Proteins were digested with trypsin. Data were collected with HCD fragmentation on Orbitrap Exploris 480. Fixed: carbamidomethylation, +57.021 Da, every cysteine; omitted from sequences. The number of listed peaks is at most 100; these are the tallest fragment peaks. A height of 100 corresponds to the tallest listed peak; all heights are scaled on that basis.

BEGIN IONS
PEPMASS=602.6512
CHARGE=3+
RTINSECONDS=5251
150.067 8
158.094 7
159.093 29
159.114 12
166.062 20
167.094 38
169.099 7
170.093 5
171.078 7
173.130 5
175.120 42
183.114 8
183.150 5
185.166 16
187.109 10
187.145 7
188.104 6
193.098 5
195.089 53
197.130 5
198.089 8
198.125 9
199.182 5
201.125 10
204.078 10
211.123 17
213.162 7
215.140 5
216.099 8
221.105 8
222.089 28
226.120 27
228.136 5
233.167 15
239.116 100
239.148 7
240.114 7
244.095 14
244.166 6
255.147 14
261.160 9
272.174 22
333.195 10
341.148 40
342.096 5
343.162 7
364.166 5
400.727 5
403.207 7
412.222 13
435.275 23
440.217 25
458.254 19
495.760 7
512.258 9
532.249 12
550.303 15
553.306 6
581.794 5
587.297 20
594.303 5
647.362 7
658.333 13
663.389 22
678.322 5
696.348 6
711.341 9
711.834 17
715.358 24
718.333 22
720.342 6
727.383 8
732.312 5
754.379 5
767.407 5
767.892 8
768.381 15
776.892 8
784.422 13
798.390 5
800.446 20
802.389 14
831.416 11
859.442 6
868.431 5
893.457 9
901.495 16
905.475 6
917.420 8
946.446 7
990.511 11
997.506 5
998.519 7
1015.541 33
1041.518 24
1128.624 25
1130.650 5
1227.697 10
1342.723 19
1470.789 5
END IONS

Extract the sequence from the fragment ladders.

The precursor ion (m/z 602.6512, charge 3+) has a neutral mass of 1804.932 Da.

y series read C-terminus first; origin at water plus a proton (19.018):
y1 175.120: +156.102 = R
y3 435.275: +260.155 = possibly F + L/I (order not shown)
y4 550.303: +115.028 = D
y5 663.389: +113.086 = L/I
y6 800.446: +137.057 = H
y7 901.495: +101.049 = T
y8 1015.541: +114.046 = N
y9 1128.624: +113.083 = L/I
y10 1227.697: +99.073 = V
y11 1342.723: +115.026 = D
y12 1470.789: +128.066 = Q
The whole peptide (MH+) lies 335.15 above the last y ion, matching a gap, not read here

From a start of one proton (1.007), the b ions read from the N-terminal end:
b2 239.116: +238.109 = possibly H + T (order not shown)
b ion 678.322: +439.206 = a gap, not read here

Between the cleavages of b 239.116 and y 1470.789, by the precursor mass: 97.04 = P

From these steps alone: [238.109 Da]PQDVLNTHLD[260.155 Da]R. Leu and Ile weigh the same, so both are written L.

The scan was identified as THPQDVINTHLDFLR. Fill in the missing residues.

238.109 = TH (calculated 238.107)
260.155 = FL (calculated 260.152)
Calculated mass 1804.922 Da; observed 1804.932 Da.

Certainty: secure
Peak identities: y1-NH3 (158.09); y1 (175.12); a2 (211.12); b2-H2O (221.11); b2 (239.12); int PQD (341.15); int QDV (343.16); y6++ (400.73); y3 (435.28); int PQDV (440.22); y4 (550.30); int PQDVI (553.31); y5 (663.39); b6 (678.32); y12-NH3++ (727.38); y13++ (784.42); y6 (800.45); y7 (901.50); y8-NH3 (998.52); y8 (1015.54); y9 (1128.62); y10 (1227.70); y11 (1342.72); y12 (1470.79)